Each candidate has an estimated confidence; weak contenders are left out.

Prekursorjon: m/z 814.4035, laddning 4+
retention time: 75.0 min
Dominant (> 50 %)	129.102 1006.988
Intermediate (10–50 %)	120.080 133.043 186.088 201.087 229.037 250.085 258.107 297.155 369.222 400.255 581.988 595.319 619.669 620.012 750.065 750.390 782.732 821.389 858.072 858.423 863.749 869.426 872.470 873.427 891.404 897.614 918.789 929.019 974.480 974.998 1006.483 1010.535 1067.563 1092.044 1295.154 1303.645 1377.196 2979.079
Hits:
1. KGIC[+57.0215]FIRTSRPENAIIYNNNEDFQVGQA (90%)
PTMs: carbamidomethylation on C4 | Formula: C141H220N42O45S | Calculated mass: 3253.5938 Da | Explained intensity: 37% | Source protein: Transketolase (TKT, P29401) | Residues: 465-492
Ions assigned: 872.470 b15^2+, 581.988 b15^3+, 929.019 b16^2+, 619.669 b16^3+, 1010.535 b17^2+, 1067.563 b18^2+, 750.065 b19^3+, 1303.645 b22^2+, 869.426 b22^3+, 1377.196 b23^2+, 201.087 y2-NH3, 258.107 y3-NH3, 1295.154 b22-NH3^2+, 120.080 imm F, 133.043 imm C(cam)

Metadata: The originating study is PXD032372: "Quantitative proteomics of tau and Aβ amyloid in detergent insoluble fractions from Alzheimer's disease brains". Sample source (organism): Homo sapiens. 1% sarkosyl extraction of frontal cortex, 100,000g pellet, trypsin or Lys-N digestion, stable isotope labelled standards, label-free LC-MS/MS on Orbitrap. Recorded for this sample: material: frontal cortex; clinical group: Alzheimer's disease. The enzyme used for digestion was Lys-N. The instrument in this experiment was Orbitrap Eclipse; ions were fragmented by HCD.